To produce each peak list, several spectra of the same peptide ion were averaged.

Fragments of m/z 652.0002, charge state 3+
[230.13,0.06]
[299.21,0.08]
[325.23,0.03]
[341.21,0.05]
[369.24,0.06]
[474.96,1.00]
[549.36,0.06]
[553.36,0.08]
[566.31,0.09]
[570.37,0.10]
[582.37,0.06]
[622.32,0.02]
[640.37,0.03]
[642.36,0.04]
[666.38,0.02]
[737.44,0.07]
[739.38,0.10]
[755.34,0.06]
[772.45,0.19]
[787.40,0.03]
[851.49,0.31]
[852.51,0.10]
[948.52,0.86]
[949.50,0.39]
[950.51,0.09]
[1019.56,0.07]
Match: LNSAAISDYAPN(+0.98)GL(+6.02)QVEGK (fairly confident, 90%)
Modified residues: deamidation on N12 and a heavy SILAC label on L14; Chemical formula: C78[13C]6H134N22O31; Protein: GTP cyclohydrolase 1 type 2 homolog (ybgI, P0AFP6); Stretches of unproven order: L1-I6, S7-D8, N12-K19
What each peak is:
- b4-NH3+, 369.24
- y9++, 474.96
- b6-NH3+, 553.36
- b6+, 570.37
- b8-NH3+, 755.34
- b8+, 772.45
- y8+, 851.49
- y8+ iso1, 852.51
- y9+, 948.52
- y9+ iso1, 949.50
- y10+, 1019.56

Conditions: The sample comes from Escherichia coli. These are HCD spectra. Expect fragment mass errors of up to 0.5 m/z.